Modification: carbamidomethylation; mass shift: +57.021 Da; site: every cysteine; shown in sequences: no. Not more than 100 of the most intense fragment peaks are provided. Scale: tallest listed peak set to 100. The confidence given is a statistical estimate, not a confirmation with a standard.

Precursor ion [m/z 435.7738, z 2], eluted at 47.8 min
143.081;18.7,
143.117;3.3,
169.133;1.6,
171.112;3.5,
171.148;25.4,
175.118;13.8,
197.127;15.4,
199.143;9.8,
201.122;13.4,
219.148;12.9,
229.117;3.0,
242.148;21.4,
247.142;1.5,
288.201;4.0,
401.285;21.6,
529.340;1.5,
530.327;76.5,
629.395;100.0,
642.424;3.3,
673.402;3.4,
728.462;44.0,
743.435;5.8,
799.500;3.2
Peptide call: AAVVELLR, 99%
PTMs: none
Theoretical neutral mass: 869.5335 Da
Intensity explained: 89%
Bonds covered: 7 of 7
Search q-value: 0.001
Matched peaks:
m/z 143.081: b2
m/z 143.117: internal-AV-CO
m/z 171.112: internal-AV
m/z 171.148: internal-VV-CO
m/z 175.118: y1
m/z 199.143: internal-VV
m/z 201.122: internal-VE-CO
m/z 229.117: internal-VE
m/z 242.148: b3
m/z 288.201: y2
m/z 401.285: y3
m/z 530.327: y4
m/z 629.395: y5
m/z 728.462: y6
m/z 799.500: y7

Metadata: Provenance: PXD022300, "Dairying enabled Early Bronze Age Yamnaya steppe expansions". Sample details: organism: Homo sapiens; material: dental calculus (ancient). The proteins were cleaved with trypsin. MS used: Q Exactive HF.